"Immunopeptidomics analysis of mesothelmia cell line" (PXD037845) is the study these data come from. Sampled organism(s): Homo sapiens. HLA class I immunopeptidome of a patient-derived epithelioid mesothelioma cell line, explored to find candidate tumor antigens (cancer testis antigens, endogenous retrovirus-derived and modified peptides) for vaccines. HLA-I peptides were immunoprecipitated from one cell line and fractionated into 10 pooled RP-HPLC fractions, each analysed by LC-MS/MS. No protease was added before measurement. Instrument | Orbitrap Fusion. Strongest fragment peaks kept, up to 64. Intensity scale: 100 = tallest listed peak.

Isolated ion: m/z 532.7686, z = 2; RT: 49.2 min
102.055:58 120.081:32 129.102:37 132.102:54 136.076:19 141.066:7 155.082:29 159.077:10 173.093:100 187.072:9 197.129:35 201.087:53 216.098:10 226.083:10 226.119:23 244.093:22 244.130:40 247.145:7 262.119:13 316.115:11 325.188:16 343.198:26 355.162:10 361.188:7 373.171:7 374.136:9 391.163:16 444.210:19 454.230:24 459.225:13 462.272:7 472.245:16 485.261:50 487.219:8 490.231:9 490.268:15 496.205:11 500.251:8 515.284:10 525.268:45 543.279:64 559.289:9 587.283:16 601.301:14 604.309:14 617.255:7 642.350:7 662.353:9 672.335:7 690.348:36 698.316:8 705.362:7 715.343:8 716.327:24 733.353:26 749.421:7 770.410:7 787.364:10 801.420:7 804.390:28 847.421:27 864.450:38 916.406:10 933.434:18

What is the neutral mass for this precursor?
In daltons, 1063.523, from (m/z − 1.00728) × 2.

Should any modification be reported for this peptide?
No, nothing to report.

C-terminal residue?
Leucine or isoleucine [L/I].

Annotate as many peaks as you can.
102.055 → E immonium
120.081 → F immonium
132.102 → y1
173.093 → a2
201.087 → b2
216.098 → int NE-28
226.083 → int NE-18
244.093 → int NE
244.130 → int DK
247.145 → int VF
262.119 → int FN
316.115 → b3
343.198 → int DKV
355.162 → int EDK-18
361.188 → int VFN
373.171 → int EDK
391.163 → int FNE
444.210 → b4
472.245 → int EDKV
490.231 → int VFNE
490.268 → int DKVF
515.284 → a5
525.268 → b5-18
543.279 → b5
662.353 → a6
672.335 → b6-18
690.348 → b6
749.421 → y6
787.364 → b7-17
804.390 → b7
847.421 → y7-17
864.450 → y7
916.406 → b8-17
933.434 → b8

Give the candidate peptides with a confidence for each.
AEDKVFNEI
Confidence: confident
Could also be: -

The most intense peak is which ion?
The identity of the m/z 173.093 peak is a2: the first 2 residues (AE), charge 1+, minus CO.